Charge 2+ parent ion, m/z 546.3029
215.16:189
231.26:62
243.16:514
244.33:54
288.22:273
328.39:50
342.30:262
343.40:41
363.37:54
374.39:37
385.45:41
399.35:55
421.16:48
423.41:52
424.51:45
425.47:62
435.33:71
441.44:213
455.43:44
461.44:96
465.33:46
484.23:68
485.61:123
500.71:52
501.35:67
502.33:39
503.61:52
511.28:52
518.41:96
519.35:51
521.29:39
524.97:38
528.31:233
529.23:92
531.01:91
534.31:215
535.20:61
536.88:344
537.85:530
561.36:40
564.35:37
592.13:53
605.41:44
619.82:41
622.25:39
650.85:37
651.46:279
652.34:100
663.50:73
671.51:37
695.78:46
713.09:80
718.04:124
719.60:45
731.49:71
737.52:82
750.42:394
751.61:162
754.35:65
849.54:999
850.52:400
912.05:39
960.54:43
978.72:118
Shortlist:
#1 IEVVLDFEK: 98%
PTMs: none | Error: +0.2 ppm | Share of listed intensity explained: 51% | Backbone bonds with an ion: 4 of 8 | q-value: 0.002
Identified fragments: {"y5": 651.46, "y6": 750.42, "y7": 849.54, "y8": 978.72, "b2": 243.16, "b3": 342.30, "b4": 441.44, "y4-NH3": 521.29, "y8-H2O": 960.54, "a2": 215.16, "prec-H2O²⁺": 536.88, "y5+i": 652.34, "y6+i": 751.61, "y7+i": 850.52}

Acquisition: Species in the dataset: Bathymodiolus thermophilus and Bathymodiolus azoricus. Sample conditions: material: gill tissue. Peptides were produced with trypsin as the protease. Fragment masses are of low resolution, good to about 0.5 m/z.